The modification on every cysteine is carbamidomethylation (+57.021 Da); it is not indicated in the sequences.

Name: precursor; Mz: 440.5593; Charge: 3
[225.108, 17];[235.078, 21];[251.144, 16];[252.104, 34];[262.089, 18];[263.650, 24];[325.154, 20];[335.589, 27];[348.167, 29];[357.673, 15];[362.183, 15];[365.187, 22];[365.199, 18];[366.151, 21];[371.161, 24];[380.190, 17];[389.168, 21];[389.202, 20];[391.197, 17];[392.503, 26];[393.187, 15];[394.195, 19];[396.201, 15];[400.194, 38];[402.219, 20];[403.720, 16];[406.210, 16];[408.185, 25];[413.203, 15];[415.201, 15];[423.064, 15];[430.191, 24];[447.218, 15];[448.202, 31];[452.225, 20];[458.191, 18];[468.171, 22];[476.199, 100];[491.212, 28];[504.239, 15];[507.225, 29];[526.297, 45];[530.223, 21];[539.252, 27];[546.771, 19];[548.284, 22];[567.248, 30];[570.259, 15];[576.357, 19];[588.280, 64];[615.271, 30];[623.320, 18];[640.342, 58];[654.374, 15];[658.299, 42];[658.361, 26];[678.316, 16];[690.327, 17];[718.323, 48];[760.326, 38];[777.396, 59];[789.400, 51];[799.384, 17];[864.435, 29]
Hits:
1. NLDLSHNHLEK	0.98
Mods: none
Calculated mass: 1318.6630 Da
Error: -5.2 ppm
Matched intensity: 18%
Observed mass: 1318.656 Da
Annotated peaks: 777.40: y(6), 640.34: y(5), 526.30: y(4), 864.44: y(7), 263.65: y(4)++, 325.15: b(3)-H2O, 389.20: y(6)++, 546.77: y(9)++, 623.32: y(5)-NH3

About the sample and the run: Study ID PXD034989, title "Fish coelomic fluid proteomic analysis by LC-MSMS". Proteins were subjected to digestion with trypsin. The instrument in this experiment was timsTOF Pro.